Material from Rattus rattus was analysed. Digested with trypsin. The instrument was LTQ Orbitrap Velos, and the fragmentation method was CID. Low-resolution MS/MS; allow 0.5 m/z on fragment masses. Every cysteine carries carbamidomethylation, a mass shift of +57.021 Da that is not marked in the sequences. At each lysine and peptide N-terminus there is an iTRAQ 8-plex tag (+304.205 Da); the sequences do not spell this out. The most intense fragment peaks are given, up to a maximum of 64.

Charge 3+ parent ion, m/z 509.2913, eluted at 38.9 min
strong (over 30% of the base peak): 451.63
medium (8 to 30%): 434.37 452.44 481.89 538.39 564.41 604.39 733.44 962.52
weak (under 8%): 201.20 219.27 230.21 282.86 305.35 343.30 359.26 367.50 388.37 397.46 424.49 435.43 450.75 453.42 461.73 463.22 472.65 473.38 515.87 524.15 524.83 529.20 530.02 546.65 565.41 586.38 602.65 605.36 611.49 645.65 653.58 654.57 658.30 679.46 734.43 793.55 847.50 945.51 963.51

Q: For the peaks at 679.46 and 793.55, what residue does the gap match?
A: The gap amounts to 114.09; the matching residue is asparagine (N) at residue mass 114.04.

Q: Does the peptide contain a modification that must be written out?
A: No, nothing to report.

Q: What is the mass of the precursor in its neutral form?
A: Using (m/z − 1.00728) × 3, the mass is 1524.852 Da.

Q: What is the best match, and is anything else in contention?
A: EGLENDLK 99%

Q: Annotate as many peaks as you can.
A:
* 564.41 = y2
* 282.86 = y2++
* 679.46 = y3
* 793.55 = y4
* 397.46 = y4++
* 604.39 = b3
* 733.44 = b4
* 847.50 = b5
* 962.52 = b6
* 481.89 = b6++
* 463.22 = a2
* 434.37 = b1 or y1-NH3
* 565.41 = y2 M+1
* 605.36 = b3 M+1
* 734.43 = b4 M+1
* 963.51 = b6 M+1

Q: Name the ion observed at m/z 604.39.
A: The peak at m/z 604.39 comes from b3, that is, the first 3 residues (EGL), charge 1+.

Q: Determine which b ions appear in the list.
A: b3, b4, b5 and b6.